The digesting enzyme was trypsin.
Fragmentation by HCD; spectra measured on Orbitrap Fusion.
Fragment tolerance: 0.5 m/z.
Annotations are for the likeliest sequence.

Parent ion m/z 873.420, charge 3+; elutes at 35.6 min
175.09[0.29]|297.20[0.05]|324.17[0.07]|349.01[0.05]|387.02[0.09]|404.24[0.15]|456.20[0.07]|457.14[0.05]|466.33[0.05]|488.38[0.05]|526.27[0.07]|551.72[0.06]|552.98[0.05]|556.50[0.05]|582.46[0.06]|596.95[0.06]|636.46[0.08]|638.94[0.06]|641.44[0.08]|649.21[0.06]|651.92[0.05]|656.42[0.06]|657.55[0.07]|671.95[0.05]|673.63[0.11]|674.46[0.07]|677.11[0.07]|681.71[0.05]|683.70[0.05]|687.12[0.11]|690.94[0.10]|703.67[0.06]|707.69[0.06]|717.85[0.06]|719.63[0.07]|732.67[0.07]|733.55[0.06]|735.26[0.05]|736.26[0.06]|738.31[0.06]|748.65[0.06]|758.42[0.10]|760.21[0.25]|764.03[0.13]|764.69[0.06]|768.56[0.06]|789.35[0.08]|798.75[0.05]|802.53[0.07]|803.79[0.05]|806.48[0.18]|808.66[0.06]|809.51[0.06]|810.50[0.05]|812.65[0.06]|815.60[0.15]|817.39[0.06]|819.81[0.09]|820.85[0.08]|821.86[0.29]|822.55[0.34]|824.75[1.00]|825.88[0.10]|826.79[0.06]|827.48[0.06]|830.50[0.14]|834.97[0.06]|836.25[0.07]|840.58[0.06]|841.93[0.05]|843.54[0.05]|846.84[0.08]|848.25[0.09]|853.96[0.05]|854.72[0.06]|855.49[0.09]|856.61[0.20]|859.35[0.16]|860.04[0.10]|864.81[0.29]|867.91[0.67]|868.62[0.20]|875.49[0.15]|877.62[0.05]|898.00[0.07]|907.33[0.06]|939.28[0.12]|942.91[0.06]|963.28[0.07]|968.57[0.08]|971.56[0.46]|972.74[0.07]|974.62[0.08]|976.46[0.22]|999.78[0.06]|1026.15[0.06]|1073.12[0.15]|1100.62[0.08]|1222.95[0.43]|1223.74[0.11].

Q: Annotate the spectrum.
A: {"175.09": "y1 +R", "404.24": "y3 +ND", "735.26": "y6 +TTE", "848.25": "y7 +L", "976.46": "y8 +Q", "760.21": "y13++", "824.75": "y14++ +E", "939.28": "y17++ +GGD", "764.03": "y20+++ +QQR", "856.61": "b8", "971.56": "b9 +D", "1100.62": "b10 +E", "821.86": "b15++", "1222.95": "b22++", "830.50": "y7-H2O", "815.60": "b22+++ or y14-H2O++", "972.74": "b9 isotope"}

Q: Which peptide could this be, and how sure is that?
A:
  LSEQQRGGDEGTRLDQLTTENDR: near certain

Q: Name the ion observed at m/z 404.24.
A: m/z 404.24 is identified as y3, representing the last 3 residues (NDR), charge 1+.

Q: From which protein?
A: Uncharacterized protein (TK0001_5214, A0A1P8QJT1), residues 70 to 92 (shared; other genes: 1).

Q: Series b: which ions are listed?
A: b8, b9, b10, b15 and b22.

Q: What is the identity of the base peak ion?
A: The peak at m/z 824.75 belongs to y14++, i.e. the last 14 residues (EGTRLDQLTTENDR), charge 2+.